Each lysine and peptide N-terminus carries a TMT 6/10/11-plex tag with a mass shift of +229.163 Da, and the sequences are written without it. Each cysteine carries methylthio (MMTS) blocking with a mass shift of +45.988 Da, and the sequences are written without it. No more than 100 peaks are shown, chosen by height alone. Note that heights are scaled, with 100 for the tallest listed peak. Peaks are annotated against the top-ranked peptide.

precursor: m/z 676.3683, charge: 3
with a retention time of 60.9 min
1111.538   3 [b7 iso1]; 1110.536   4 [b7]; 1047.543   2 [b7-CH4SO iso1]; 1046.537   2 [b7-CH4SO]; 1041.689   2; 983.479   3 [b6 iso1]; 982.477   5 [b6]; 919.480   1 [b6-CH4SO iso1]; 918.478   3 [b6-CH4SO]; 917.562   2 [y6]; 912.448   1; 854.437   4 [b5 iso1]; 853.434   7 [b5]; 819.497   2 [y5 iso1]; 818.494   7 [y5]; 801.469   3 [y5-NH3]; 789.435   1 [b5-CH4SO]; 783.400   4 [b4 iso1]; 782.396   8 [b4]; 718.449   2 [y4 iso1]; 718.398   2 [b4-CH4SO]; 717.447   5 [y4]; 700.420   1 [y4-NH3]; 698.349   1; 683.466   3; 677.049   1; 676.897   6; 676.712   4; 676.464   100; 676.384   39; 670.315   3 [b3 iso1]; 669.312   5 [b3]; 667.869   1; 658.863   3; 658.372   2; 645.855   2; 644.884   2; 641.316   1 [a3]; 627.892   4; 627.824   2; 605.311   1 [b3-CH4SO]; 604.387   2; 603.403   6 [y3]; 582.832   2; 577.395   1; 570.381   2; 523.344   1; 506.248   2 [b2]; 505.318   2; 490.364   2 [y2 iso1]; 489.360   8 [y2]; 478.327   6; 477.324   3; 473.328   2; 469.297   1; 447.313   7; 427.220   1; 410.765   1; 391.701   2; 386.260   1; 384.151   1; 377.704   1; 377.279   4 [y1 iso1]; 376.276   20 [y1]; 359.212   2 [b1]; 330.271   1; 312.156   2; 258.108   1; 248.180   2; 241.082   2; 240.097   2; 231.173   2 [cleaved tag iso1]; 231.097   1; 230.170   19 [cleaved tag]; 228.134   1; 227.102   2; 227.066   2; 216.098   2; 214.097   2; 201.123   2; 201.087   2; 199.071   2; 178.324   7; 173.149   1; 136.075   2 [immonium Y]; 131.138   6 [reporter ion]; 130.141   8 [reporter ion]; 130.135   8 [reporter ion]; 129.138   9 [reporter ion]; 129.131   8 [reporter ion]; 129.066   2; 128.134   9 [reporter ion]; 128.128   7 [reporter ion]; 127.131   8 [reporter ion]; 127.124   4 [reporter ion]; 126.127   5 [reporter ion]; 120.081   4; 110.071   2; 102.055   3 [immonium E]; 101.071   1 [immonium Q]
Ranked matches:
- EM(+15.99)YLAEQVTNNLK	secure, 99%
Formula: C83[13C]8H149N19[15N]2O28S; Theoretical neutral mass: 2026.0811 Da; Error: +1.0 ppm; Share of listed intensity explained: 47%; Source protein: Bromodomain-containing protein 7 (Brd7, O88665); Position in protein: 582-594; Species: Mus musculus; Neutral mass: 2026.083 Da; Residues whose order the peaks leave open: none

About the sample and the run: This sample is of Mus musculus origin. Sample conditions: strain: C57BL/6J; material: quadriceps muscle; extract: TiO2 phosphopeptide enrichment (acetyl-lysine flow-through); sex: female; mixed groups: young, aged, aged + Corylin, pooled reference. Peptides were generated by digestion with trypsin. The measurements were made on Orbitrap Fusion Lumos.